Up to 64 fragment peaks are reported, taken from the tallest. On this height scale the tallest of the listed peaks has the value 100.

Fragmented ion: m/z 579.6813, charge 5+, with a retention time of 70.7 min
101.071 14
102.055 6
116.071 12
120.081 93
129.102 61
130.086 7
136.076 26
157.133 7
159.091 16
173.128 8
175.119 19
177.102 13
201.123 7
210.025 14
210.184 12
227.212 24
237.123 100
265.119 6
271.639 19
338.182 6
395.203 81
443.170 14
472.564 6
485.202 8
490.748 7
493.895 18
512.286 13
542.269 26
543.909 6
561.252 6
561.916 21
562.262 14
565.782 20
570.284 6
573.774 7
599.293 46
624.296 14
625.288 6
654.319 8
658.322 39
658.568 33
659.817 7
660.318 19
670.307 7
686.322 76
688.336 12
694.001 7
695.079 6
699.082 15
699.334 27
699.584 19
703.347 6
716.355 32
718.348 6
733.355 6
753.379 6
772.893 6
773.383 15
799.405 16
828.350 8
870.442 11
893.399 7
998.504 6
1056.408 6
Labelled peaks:
m/z 175.119: y_1 +R
m/z 338.182: y_2 +Y
m/z 395.203: y_3 +G
m/z 542.269: y_4 +F
m/z 271.639: y_4++
m/z 599.293: y_5 +G
m/z 686.322: y_6 +S
m/z 799.405: y_7 +L
m/z 870.442: y_8 +A
m/z 998.504: y_9 +Q
m/z 265.119: b_2 +TY
m/z 1056.408: b_9
m/z 828.350: b_14++
m/z 699.334: b_18+++
m/z 490.748: y_9-H2O++
m/z 237.123: a_2
m/z 173.128: internal LS-CO
m/z 201.123: internal LS
m/z 101.071: imm(Q)
m/z 102.055: imm(E)
m/z 120.081: imm(F)
m/z 136.076: imm(Y)
Best candidate: TYDRDNSGM[Oxidation]IDKNELKQALSGFGYR (very strong, 99%)
Modified residues: oxidation on M9 | Chemical formula: C123H192N36O43S | Theoretical neutral mass: 2893.3665 Da | Intensity explained: 51% | Cleavages seen: 12 of 24 | Taxon: Homo sapiens

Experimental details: The biological material was derived from Homo sapiens. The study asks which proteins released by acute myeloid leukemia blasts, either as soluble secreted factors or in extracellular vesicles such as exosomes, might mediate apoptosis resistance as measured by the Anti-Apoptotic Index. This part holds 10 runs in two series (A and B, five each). Secretome and extracellular vesicle proteins from AML blast cultures were analysed by LC-MS/MS on a Q Exactive. The sample: clinical group: acute myeloid leukemia; method: Q Exactive LC-MS/MS. The proteins had been digested by trypsin. These are HCD spectra.